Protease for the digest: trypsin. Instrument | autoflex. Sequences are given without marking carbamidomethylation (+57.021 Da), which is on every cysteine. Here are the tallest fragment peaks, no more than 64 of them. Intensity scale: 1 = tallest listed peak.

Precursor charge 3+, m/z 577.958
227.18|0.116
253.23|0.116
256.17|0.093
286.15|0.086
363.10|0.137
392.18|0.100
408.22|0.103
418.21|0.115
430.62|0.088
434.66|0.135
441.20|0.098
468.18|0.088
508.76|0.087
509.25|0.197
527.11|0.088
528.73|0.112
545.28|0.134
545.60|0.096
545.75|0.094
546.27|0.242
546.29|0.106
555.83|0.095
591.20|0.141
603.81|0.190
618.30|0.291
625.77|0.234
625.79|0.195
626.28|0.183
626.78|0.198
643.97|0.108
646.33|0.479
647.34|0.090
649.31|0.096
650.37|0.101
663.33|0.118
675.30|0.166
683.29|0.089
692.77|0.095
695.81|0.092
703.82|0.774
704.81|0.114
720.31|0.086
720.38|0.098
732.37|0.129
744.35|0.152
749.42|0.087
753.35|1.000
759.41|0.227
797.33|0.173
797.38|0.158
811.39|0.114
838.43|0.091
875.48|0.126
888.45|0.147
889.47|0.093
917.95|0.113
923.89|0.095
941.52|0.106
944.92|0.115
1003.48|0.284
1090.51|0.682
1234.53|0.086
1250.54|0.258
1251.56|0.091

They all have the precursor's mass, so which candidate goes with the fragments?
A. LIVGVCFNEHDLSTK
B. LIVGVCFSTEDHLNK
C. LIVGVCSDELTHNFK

Answer: C
Looking at matched b and y ions, we get 8 for A, 8 for B and 13 for C.

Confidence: high
Peak identities:
* 408.22 = y3+
* 545.28 = y4+
* 646.33 = y5+
* 759.41 = y6+
* 888.45 = y7+
* 1003.48 = y8+
* 1090.51 = y9+
* 545.75 = y9++
* 1250.54 = y10+
* 625.77 = y10++
* 675.30 = y11++
* 703.82 = y12++
* 753.35 = y13++
* 227.18 = b2+
* 744.35 = y13-H2O++